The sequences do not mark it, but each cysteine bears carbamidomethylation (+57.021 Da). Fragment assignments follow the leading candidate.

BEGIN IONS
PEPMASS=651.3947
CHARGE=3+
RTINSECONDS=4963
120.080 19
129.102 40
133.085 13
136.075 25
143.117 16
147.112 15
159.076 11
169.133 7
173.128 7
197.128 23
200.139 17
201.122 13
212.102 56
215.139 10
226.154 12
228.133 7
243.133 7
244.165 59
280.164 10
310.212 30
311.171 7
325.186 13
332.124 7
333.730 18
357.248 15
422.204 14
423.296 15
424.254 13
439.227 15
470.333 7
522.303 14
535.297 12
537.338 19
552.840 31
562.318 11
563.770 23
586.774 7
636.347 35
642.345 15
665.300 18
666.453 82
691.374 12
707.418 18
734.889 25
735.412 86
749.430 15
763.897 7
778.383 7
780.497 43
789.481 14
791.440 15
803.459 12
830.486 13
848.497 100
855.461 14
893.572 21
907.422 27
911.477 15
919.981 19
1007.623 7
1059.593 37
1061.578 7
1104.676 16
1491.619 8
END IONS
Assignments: y1-H2O (129.102), y1 (147.112), internal PV-CO (169.133), a2 (173.128), internal PV (197.128), internal NI-CO (200.139), b2 (201.122), internal PN (212.102), internal TI (215.139), y2-H2O (226.154), internal NI (228.133), y2 (244.165), internal VIP (310.212), internal NPV (311.171), internal IPN (325.186), y6^2+ (333.730), y3 (357.248), internal PVLL (423.296), internal VIPN (424.254), internal PNIN (439.227), y4 (470.333), b5 (522.303), y10^2+ (552.840), b7 (636.347), y6 (666.453), y14-NH3^2+ (707.418), b8 (735.412), y7 (780.497), b9-H2O (830.486), b9 (848.497), y8 (893.572), y9 (1007.623), b11 (1059.593), y10 (1104.676)
Best hit: VTIAHGGVIPNINPVLLPK [0.50]; VTIAHGGVLPNINPVLLPK [0.50]
These differ only by I and L, which have the same mass.
Observed mass: 1951.162 Da

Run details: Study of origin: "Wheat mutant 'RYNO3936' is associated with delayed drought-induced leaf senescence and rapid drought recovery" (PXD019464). Organism of origin: Triticum aestivum. Conditions of this sample: material: leaf. Digest: trypsin. Instrument for these spectra: Orbitrap Fusion.